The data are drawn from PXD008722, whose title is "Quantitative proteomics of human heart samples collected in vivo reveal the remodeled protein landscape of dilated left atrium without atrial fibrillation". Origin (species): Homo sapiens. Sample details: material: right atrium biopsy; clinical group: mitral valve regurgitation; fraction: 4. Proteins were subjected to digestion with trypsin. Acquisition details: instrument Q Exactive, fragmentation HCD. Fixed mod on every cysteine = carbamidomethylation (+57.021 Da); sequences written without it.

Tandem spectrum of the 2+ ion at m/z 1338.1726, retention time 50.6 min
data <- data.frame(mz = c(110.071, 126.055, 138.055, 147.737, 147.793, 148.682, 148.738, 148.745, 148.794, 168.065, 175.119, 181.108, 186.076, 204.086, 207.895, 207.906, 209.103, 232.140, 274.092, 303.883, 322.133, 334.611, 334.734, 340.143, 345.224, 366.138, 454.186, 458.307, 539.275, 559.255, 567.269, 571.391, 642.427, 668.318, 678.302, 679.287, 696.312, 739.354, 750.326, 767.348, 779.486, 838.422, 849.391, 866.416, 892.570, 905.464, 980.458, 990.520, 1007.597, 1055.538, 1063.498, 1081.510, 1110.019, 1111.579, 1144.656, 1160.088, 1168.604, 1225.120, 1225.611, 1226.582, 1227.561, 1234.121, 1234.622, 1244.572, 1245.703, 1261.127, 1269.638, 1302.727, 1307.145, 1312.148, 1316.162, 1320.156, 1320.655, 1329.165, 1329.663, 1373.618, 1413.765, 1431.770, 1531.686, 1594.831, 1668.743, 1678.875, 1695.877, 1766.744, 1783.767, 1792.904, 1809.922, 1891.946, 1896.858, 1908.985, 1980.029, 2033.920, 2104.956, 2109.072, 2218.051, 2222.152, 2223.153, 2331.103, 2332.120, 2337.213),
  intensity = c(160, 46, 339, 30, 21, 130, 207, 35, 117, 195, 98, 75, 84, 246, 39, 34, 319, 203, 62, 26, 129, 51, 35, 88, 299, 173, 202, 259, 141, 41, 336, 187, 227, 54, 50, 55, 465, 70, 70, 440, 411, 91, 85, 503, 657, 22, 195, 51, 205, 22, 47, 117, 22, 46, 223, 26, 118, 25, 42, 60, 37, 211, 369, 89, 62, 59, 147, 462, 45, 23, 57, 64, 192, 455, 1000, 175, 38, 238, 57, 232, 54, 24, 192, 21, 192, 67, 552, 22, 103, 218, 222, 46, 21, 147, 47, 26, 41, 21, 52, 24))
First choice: HAMNLEAVNTYEGTHDIHALILGR
Probability correct: 0.99
Runners-up: nothing close
PTMs: none
Monoisotopic mass: 2674.3286 Da
Error: +0.8 ppm
Intensity explained: 83%
From protein: Glutaryl-CoA dehydrogenase, mitochondrial (GCDH, Q92947)
Residues: 403-426
Species: Homo sapiens
Order not fixed by the main ion series: none
Explained peaks: 1329.663 is precursor-NH3 2+, 892.570 is y8, 1809.922 is y16, 866.416 is b8, 696.312 is b6, 1302.727 is y12, 1329.165 is precursor-H2O 2+, 767.348 is b7, 779.486 is y7, 1234.622 is y22 2+ isotope, 567.269 is b5, 209.103 is b2, 345.224 is y3, 458.307 is y4, 1431.770 is y13, 1594.831 is y14, 642.427 is y6, 1144.656 is y10, 1980.029 is y18, 1908.985 is y17, 1234.121 is y22 2+, 1007.597 is y9, 232.140 is y2, 454.186 is b4, 980.458 is b9, 1783.767 is b16, 1695.877 is y15, 571.391 is y5, 1373.618 is b12, 110.071 is imm H, 1269.638 is y23 2+, 2109.072 is y19, 539.275 is a5, 322.133 is b3-H2O, 1168.604 is y21 2+, 1081.510 is b10, 1896.858 is b17, 175.119 is y1, 838.422 is a8, 1244.572 is b11, 340.143 is b3, 849.391 is b8-NH3, 181.108 is a2, 739.354 is a7, 750.326 is b7-NH3, 1792.904 is y16-NH3, 1245.703 is y11, 1261.127 is y23-NH3 2+, 1531.686 is b14, 679.287 is b6-NH3, 1668.743 is b15, 668.318 is a6, 2332.120 is b21 isotope, 990.520 is y18 2+, 678.302 is b6-H2O, 1063.498 is b10-H2O, 2033.920 is b18, 1111.579 is y20 2+, 1225.611 is y22-NH3 2+, 2223.153 is y20 isotope, 1413.765 is y13-H2O, 2222.152 is y20, 1160.088 is y21-NH3 2+, 1225.120 is y22-H2O 2+, 905.464 is y16 2+, 1891.946 is y17-NH3, 2331.103 is b21, 1766.744 is b16-NH3, 2104.956 is b19